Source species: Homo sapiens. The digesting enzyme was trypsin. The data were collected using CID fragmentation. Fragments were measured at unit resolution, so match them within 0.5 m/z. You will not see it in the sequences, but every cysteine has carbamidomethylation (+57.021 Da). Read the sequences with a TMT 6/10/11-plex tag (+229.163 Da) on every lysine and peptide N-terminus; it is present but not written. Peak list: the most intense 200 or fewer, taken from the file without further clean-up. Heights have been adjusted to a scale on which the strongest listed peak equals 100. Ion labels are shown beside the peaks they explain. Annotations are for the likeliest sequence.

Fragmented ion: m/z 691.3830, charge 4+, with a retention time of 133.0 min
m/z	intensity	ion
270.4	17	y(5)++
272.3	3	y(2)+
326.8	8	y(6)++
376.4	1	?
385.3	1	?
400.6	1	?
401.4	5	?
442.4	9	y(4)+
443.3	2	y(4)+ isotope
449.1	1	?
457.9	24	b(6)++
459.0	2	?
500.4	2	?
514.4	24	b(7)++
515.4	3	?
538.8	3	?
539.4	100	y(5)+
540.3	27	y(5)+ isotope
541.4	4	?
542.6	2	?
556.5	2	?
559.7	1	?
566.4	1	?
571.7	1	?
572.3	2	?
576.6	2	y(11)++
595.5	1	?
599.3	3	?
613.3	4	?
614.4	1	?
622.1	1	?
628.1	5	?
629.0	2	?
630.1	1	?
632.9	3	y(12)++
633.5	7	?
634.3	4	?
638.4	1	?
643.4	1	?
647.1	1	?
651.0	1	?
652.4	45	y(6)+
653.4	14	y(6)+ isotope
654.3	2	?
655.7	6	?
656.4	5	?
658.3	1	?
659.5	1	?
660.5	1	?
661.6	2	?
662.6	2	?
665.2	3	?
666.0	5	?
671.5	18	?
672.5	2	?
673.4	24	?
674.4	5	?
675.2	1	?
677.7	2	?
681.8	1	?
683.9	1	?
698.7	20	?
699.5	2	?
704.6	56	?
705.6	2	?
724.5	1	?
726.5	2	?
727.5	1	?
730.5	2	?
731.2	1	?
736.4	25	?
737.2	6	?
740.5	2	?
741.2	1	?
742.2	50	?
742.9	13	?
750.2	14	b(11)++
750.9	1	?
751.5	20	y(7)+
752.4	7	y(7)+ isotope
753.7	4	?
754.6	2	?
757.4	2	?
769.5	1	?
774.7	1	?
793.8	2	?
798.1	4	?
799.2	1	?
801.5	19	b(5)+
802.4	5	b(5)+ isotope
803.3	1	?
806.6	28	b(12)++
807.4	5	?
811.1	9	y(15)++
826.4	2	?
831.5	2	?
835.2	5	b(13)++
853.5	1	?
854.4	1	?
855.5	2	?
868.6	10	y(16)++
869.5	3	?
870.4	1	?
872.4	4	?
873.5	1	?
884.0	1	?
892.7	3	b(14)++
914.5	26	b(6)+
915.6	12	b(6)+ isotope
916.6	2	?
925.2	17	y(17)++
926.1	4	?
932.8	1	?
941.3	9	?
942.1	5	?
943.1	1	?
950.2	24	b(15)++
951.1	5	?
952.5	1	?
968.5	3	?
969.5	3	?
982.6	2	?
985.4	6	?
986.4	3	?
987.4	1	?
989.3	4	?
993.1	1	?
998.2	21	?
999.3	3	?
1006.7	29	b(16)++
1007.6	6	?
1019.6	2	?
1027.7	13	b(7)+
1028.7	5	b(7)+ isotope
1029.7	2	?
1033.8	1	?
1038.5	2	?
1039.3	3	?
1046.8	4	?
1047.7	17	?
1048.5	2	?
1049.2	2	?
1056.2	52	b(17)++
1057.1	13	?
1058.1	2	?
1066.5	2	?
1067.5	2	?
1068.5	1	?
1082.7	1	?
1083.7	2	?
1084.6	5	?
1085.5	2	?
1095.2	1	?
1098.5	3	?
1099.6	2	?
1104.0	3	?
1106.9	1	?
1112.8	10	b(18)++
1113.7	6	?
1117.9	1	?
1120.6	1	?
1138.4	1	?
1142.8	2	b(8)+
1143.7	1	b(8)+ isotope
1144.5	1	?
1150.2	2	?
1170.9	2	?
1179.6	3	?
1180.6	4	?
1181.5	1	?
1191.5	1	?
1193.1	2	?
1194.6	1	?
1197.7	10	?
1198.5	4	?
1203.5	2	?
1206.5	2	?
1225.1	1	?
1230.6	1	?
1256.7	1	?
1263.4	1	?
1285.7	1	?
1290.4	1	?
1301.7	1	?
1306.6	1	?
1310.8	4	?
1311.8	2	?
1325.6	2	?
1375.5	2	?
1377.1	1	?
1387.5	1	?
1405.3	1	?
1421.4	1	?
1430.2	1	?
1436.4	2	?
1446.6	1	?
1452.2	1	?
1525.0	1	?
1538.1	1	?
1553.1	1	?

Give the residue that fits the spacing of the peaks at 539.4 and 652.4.
A residue mass of 113.1, that of leucine or isoleucine (L/I), matches the observed gap of 113.0.

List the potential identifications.
1. SLEELILDNNQLGDDLVLPGLPR, very strong

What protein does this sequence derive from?
Leucine-rich melanocyte differentiation-associated protein (LRMDA, Q9H2I8), residues 26 to 48.